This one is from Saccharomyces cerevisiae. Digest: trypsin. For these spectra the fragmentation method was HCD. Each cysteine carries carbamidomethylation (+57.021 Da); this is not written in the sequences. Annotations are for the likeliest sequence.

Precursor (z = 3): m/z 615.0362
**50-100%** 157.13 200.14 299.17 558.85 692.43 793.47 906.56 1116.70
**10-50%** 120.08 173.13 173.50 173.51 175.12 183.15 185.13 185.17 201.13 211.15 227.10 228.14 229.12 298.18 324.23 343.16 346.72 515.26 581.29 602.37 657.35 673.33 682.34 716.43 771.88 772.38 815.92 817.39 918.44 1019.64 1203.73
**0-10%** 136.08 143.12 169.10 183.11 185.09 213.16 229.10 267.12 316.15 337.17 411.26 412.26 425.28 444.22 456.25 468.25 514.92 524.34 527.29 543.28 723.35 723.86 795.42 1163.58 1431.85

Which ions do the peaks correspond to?
175.12,y1+ +R
524.34,y4+ +HVI
692.43,y6+ +PA
346.72,y6++
793.47,y7+ +T
906.56,y8+ +L
1019.64,y9+ +I
1116.70,y10+ +P
558.85,y10++
1203.73,y11+ +S
602.37,y11++
1431.85,y13+ +DL
716.43,y13++
185.13,b2+ +AI
299.17,b3+ +N
412.26,b4+ +I
527.29,b5+ +D
157.13,a2+
169.10,int. PA
173.13,int. LS-CO
183.11,int. LS-H2O
183.15,int. PI-CO
185.09,int. SP
185.17,int. VI-CO
200.14,int. IN-CO
201.13,int. LS
211.15,int. PI
213.16,int. VI
228.14,int. IN
229.12,int. ID
298.18,int. LSP
316.15,int. DLS
324.23,int. PIL
343.16,int. NID
411.26,int. LSPI
425.28,int. PILT
456.25,int. INID

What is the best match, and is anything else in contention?
AINIDLSPILTPAHVIR - near certain

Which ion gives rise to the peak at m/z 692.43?
The identity of the m/z 692.43 peak is y6+: the last 6 residues (PAHVIR), charge 1+.

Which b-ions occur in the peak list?
b2, b3, b4 and b5.